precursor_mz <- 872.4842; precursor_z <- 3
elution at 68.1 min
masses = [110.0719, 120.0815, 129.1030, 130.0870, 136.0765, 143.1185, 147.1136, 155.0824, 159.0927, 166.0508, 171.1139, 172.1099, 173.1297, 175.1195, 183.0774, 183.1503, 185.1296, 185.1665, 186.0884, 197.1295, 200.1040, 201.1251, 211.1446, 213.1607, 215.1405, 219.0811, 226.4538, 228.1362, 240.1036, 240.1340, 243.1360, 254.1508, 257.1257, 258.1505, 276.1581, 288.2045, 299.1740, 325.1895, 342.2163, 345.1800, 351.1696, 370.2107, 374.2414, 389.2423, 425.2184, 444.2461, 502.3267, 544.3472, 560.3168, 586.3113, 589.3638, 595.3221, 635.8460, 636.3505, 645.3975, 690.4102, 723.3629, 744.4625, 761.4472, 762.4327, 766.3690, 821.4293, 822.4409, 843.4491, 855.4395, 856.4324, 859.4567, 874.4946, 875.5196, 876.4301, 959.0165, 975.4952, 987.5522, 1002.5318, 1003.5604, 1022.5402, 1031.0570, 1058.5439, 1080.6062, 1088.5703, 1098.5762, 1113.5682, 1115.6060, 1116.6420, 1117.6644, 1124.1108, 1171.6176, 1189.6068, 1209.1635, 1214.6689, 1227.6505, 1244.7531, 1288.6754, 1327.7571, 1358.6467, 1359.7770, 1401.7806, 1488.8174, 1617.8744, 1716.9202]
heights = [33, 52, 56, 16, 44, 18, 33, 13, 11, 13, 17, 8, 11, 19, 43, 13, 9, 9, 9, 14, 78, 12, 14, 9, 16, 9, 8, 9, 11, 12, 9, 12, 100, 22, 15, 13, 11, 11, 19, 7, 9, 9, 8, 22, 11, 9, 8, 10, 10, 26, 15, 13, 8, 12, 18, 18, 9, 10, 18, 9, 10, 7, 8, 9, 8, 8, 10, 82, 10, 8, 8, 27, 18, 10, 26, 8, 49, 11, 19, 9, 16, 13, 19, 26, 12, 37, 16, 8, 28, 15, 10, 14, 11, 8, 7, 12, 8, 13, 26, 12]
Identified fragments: y1 (147.1136); y3 (374.2414); y5 (544.3472); y6 (645.3975); y7 (744.4625); y9 (987.5522); y10 (1115.6060); y11 (1214.6689); y12 (1327.7571); y21++ (1124.1108); b2 (171.1139); b9 (876.4301); b10 (975.4952); b11 (1088.5703); b12 (1189.6068); b12++ (595.3221); b13 (1288.6754); b14 (1401.7806); y1-H2O (129.1030); y1-NH3 (130.0870); y10-NH3 (1098.5762); b3-H2O (254.1508); b12-H2O (1171.6176); b12-H2O++ (586.3113); b13-H2O++ (635.8460); a2 (143.1185); internal-GLQ (299.1740); H immonium (110.0719); b13-H2O++ isotope (636.3505)
Match: GLTPHTDPGVLTVLVQNEVTGLQVK
Confidence in the match: near certain
Mods: none; Calculated mass: 2614.4330 Da; Mass error: -0.9 ppm; Explained intensity: 29%

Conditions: Digestion of the proteins employed trypsin. Peptide fragmentation: HCD.